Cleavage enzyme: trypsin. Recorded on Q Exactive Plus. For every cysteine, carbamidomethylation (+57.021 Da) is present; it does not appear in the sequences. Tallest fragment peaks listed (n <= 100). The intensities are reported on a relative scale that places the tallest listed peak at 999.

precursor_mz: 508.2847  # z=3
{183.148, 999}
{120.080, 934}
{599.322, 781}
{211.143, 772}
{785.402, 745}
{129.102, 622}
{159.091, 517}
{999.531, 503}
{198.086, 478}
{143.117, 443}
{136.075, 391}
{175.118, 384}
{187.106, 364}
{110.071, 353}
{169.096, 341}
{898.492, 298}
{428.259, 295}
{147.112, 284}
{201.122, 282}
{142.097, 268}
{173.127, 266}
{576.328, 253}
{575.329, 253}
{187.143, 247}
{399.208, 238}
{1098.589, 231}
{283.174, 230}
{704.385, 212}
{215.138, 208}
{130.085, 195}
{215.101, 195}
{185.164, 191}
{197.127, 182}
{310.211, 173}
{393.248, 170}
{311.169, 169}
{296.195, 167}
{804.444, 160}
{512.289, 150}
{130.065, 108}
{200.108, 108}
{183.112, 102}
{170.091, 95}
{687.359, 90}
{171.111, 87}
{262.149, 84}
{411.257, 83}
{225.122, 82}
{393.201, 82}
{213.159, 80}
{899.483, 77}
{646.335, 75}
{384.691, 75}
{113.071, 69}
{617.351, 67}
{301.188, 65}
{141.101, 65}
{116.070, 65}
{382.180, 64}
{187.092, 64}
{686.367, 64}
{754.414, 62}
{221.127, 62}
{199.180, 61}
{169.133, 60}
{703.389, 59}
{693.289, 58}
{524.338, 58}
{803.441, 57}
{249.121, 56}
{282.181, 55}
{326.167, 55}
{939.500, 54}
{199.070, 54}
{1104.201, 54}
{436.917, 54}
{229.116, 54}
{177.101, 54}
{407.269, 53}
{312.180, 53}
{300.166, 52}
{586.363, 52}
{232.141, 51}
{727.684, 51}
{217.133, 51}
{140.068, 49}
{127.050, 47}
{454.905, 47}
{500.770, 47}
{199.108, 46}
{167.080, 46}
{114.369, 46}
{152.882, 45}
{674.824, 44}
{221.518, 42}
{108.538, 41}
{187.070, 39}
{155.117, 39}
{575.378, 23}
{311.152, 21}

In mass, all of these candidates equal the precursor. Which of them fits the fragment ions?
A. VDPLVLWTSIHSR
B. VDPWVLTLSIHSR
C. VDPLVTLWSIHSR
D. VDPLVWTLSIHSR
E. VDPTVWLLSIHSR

Answer C: VDPLVTLWSIHSR.

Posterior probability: 99%
Marked peaks: {"175.118": "y1", "262.149": "y2", "399.208": "y3", "200.108": "y3++", "512.289": "y4", "599.322": "y5", "300.166": "y5++", "785.402": "y6", "393.201": "y6++", "898.492": "y7", "999.531": "y8", "1098.589": "y9", "436.917": "y11+++", "215.101": "b2", "382.180": "y3-NH3", "384.691": "y6-NH3++", "703.389": "y12-H2O++", "187.106": "a2", "310.211": "internal PLV", "326.167": "internal DPL", "411.257": "internal PLVT", "524.338": "internal PLVTL", "110.071": "imm(H)", "159.091": "imm(W)"}